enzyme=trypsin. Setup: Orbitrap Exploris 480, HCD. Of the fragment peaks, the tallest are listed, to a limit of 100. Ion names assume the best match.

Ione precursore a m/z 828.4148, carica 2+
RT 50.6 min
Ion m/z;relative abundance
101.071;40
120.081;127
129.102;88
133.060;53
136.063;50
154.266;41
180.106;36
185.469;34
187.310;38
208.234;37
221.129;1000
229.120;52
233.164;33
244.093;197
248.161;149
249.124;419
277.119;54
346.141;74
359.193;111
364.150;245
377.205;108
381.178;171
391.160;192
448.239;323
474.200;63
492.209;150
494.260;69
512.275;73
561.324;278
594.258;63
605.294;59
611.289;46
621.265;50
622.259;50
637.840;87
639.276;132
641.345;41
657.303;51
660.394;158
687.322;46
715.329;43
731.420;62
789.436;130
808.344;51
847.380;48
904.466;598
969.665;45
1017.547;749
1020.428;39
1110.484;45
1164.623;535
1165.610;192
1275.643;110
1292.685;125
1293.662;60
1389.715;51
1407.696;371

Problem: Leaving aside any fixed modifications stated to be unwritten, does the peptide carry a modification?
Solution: Negative.

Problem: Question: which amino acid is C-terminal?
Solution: The residue is lysine (K).

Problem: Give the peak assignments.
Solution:
248.161 y2
377.205 y3
448.239 y4
561.324 y5
660.394 y6
789.436 y7
904.466 y8
1017.547 y9
1164.623 y10
1292.685 y11
1407.696 y12
249.124 b2
364.150 b3
492.209 b4
639.276 b5
129.102 y1-H2O
359.193 y3-H2O
1275.643 y11-NH3
637.840 y11-H2O^2
346.141 b3-H2O
474.200 b4-H2O
621.265 b5-H2O
622.259 b5-NH3
221.129 a2
229.120 int. ID
244.093 int. DQ
391.160 int. FDQ
101.071 Q immonium
120.081 F immonium

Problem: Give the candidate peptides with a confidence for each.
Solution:
- TFDQFIDEVLAETK [0.99]

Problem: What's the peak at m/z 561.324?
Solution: The ion y5 gives the peak at m/z 561.324; it corresponds to the last 5 residues (LAETK), charge 1+.

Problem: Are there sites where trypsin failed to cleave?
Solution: Missed sites: 0.

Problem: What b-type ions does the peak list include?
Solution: b2, b3, b4 and b5.